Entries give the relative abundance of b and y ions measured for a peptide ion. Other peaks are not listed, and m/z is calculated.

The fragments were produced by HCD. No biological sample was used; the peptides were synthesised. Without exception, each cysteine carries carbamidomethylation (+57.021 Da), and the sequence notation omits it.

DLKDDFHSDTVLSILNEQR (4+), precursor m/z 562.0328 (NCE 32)
175.1190, 1064 (y1)
229.1183, 2196 (b2)
273.6352, 289 (y4++)
303.1775, 2109 (y2)
330.1772, 614 (y5++)
386.7192, 156 (y6++)
432.2201, 1802 (y3)
436.2009, 120 (b7++)
472.2402, 216 (b4)
479.7169, 261 (b8++)
491.9001, 321 (b13+++)
537.2303, 640 (b9++)
546.2631, 9999 (y4)
587.2672, 439 (b5)
587.7542, 2639 (b10++)
637.2884, 2820 (b11++)
659.3471, 6669 (y5)
693.8304, 1164 (b12++)
737.3464, 1528 (b13++)
772.4312, 765 (y6)
793.8885, 232 (b14++)
859.4632, 1271 (y7)
871.3945, 329 (b7)
958.4265, 103 (b8)
972.5472, 96 (y8)
1073.4534, 76 (b9)
1174.5011, 177 (b10)
1273.5696, 373 (b11)

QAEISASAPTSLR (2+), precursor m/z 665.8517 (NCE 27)
175.1190, 292 (y1)
200.1030, 2505 (b2)
288.2030, 126 (y2)
329.1456, 3996 (b3)
375.2350, 163 (y3)
442.2296, 904 (b4)
445.2405, 58 (y9++)
476.2827, 115 (y4)
501.7826, 113 (y10++)
529.2617, 311 (b5)
573.3355, 4299 (y5)
600.2988, 271 (b6)
644.3726, 2292 (y6)
687.3308, 121 (b7)
731.4046, 5058 (y7)
758.3679, 74 (b8)
802.4418, 3733 (y8)
889.4738, 9999 (y9)
1002.5579, 2763 (y10)
1131.6005, 2539 (y11)
1202.6376, 357 (y12)

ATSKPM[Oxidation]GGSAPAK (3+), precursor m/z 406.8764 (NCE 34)
147.1128, 4755 (y1)
173.0921, 3232 (b2)
218.1499, 1290 (y2)
243.1396, 155 (b5++)
315.2027, 5737 (y3)
367.6787, 293 (y8++)
386.2398, 958 (y4)
416.2051, 9999 (y9++)
473.2718, 220 (y5)
480.2526, 1535 (y10++)
523.7686, 2162 (y11++)
530.2933, 659 (y6)
574.2924, 1078 (y12++)
587.3148, 3896 (y7)
734.3502, 1470 (y8)
831.4029, 5454 (y9)
833.3822, 837 (b9)

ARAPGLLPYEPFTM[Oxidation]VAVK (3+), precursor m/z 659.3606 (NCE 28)
147.1128, 810 (y1)
246.1812, 227 (y2)
283.6741, 141 (b6++)
299.1826, 129 (b3)
317.2183, 240 (y3)
340.2161, 635 (b7++)
388.7425, 1753 (b8++)
406.2227, 155 (y7++)
416.2867, 153 (y4)
453.2568, 297 (b5)
454.7491, 4160 (y8++)
470.2742, 335 (b9++)
519.2704, 120 (y9++)
534.7955, 436 (b10++)
563.3221, 290 (y5)
566.3409, 2756 (b6)
649.3285, 3095 (y11++)
664.3698, 884 (y6)
679.4250, 9999 (b7)
705.8705, 109 (y12++)
811.4382, 626 (y7)
830.4318, 134 (b15++)
839.4496, 178 (y15++)
865.9504, 151 (b16++)
908.4910, 5829 (y8)
939.5411, 998 (b9)
1037.5336, 947 (y9)
1068.5836, 2081 (b10)
1200.5969, 420 (y10)
1297.6497, 681 (y11)

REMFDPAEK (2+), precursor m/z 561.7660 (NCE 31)
147.1128, 1067 (y1)
276.1554, 1061 (y2)
286.1510, 102 (b2)
340.1471, 82 (b5++)
347.1925, 449 (y3)
388.6734, 327 (b6++)
417.1915, 97 (b3)
424.1920, 21 (b7++)
444.2453, 5649 (y4)
559.2722, 20 (y5)
564.2599, 234 (b4)
679.2868, 9999 (b5)
706.3406, 63 (y6)
776.3396, 157 (b6)
837.3811, 46 (y7)
847.3767, 1421 (b7)
966.4237, 58 (y8)
976.4193, 1062 (b8)

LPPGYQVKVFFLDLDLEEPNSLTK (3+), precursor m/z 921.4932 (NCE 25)
147.1128, 599 (y1)
211.1441, 5732 (b2)
248.1605, 1220 (y2)
638.8581, 881 (b11++)
659.3723, 5288 (y6)
752.9136, 3723 (b13++)
755.4086, 1761 (b7)
788.4149, 2893 (y7)
809.4556, 1398 (b14++)
866.9691, 5693 (b15++)
917.4575, 5073 (y8)
923.5111, 1421 (b16++)
988.0324, 1393 (b17++)
1030.5415, 2600 (y9)
1052.5537, 1913 (b18++)
1145.5685, 4050 (y10)
1258.6525, 1892 (y11)
1276.6677, 9999 (y22++)
1373.6794, 2832 (y12)

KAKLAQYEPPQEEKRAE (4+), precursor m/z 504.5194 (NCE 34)
148.0604, 137 (y1)
200.1394, 371 (b2)
219.0975, 58 (y2)
252.1505, 108 (y4++)
256.6814, 232 (b5++)
316.6718, 235 (y5++)
320.7107, 54 (b6++)
328.2343, 104 (b3)
329.5016, 32 (y8+++)
361.8525, 604 (y9+++)
375.1987, 311 (y3)
381.1931, 44 (y6++)
402.2423, 167 (b7++)
441.3184, 54 (b4)
445.2223, 217 (y7++)
466.7636, 515 (b8++)
493.7487, 2612 (y8++)
503.2936, 760 (y4)
512.3555, 156 (b5)
515.2900, 545 (b9++)
542.2751, 9999 (y9++)
563.8164, 108 (b10++)
605.9794, 82 (y15+++)
606.7964, 252 (y10++)
627.8457, 47 (b11++)
629.6584, 294 (y16+++)
632.3362, 611 (y5)
640.4141, 214 (b6)
688.3281, 312 (y11++)
752.3574, 54 (y12++)
761.3788, 862 (y6)
787.8759, 90 (y13++)
803.4774, 87 (b7)
844.4179, 83 (y14++)
889.4374, 260 (y7)
932.5200, 110 (b8)
986.4902, 489 (y8)
1083.5430, 316 (y9)
1212.5854, 19 (y10)

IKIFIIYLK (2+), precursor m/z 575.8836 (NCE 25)
147.1128, 1418 (y1)
242.1863, 3955 (b2)
260.1969, 519 (y2)
355.2704, 1083 (b3)
423.2602, 524 (y3)
502.3388, 335 (b4)
519.3415, 3918 (y8++)
536.3442, 562 (y4)
649.4283, 432 (y5)
796.4968, 4392 (y6)
909.5808, 9999 (y7)
1037.6758, 558 (y8)

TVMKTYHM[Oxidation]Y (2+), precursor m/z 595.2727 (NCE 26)
182.0812, 221 (y1)
201.1234, 7719 (b2)
329.1166, 4421 (y2)
332.1638, 952 (b3)
429.6944, 659 (y6++)
431.2180, 2678 (b7++)
460.2588, 514 (b4)
466.1755, 1980 (y3)
495.2146, 9999 (y7++)
504.7357, 9408 (b8++)
544.7488, 1691 (y8++)
561.3065, 726 (b5)
629.2388, 1218 (y4)
724.3698, 606 (b6)
730.2865, 3474 (y5)
858.3815, 3217 (y6)
861.4287, 3672 (b7)
989.4219, 8744 (y7)
1008.4641, 81 (b8)

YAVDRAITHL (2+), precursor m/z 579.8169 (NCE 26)
235.1077, 2400 (b2)
269.1608, 4411 (y2)
355.7190, 1493 (y6++)
370.2085, 3244 (y3)
449.2031, 718 (b4)
498.2853, 973 (y9++)
514.2696, 9999 (b9++)
710.4308, 759 (y6)
789.4254, 5502 (b7)
825.4577, 1131 (y7)
890.4730, 9643 (b8)
924.5261, 2697 (y8)
1027.5320, 820 (b9)

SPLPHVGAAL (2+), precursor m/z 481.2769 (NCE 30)
132.1019, 5131 (y1)
185.0921, 4343 (b2)
203.1390, 2805 (y2)
266.6476, 113 (b5++)
274.1761, 144 (y3)
298.1761, 1636 (b3)
316.1818, 123 (b6++)
331.1976, 181 (y4)
344.6925, 918 (b7++)
380.2110, 2173 (b8++)
389.2345, 178 (y8++)
395.2289, 159 (b4)
415.7296, 1019 (b9++)
430.2660, 919 (y5)
437.7609, 3449 (y9++)
532.2878, 832 (b5)
567.3250, 1983 (y6)
631.3562, 1087 (b6)
664.3777, 9999 (y7)
688.3777, 631 (b7)
759.4148, 3398 (b8)
777.4617, 3276 (y8)
830.4519, 3974 (b9)
874.5145, 484 (y9)

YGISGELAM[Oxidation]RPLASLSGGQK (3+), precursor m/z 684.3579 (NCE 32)
147.1128, 1147 (y1)
221.0921, 3444 (b2)
275.1714, 240 (y2)
332.1928, 528 (y3)
334.1761, 864 (b3)
389.2143, 715 (y4)
421.2082, 577 (b4)
476.2463, 1167 (y5)
557.3224, 456 (y11++)
589.3304, 344 (y6)
607.2722, 187 (b6)
630.8401, 598 (y12++)
652.8370, 160 (b12++)
666.3586, 2048 (y13++)
676.3624, 706 (y7)
722.9007, 1980 (y14++)
747.3995, 748 (y8)
787.4219, 1108 (y15++)
788.4136, 365 (b15++)
791.3934, 161 (b8)
815.9327, 4780 (y16++)
859.4487, 9999 (y17++)
860.4404, 4328 (b17++)
915.9907, 1326 (y18++)
944.5015, 3003 (y19++)
957.5364, 883 (y10)
1331.7100, 216 (y13)

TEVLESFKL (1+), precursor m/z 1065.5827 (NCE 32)
231.0975, 6054 (b2)
260.1969, 3388 (y2)
330.1660, 9999 (b3)
407.2653, 1457 (y3)
443.2500, 2795 (b4)
494.2973, 3125 (y4)
572.2926, 1721 (b5)
623.3399, 2553 (y5)
659.3246, 1892 (b6)
736.4240, 1570 (y6)
806.3931, 258 (b7)
835.4924, 1126 (y7)
934.4880, 405 (b8)
964.5350, 197 (y8)

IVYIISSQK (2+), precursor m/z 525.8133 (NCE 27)
147.1128, 83 (y1)
213.1598, 3257 (b2)
275.1714, 111 (y2)
362.2034, 399 (y3)
376.2231, 1067 (b3)
419.7371, 407 (y7++)
449.2354, 1083 (y4)
469.2713, 93 (y8++)
489.3072, 337 (b4)
562.3195, 2435 (y5)
602.3912, 29 (b5)
675.4036, 1693 (y6)
838.4669, 9999 (y7)
937.5353, 1006 (y8)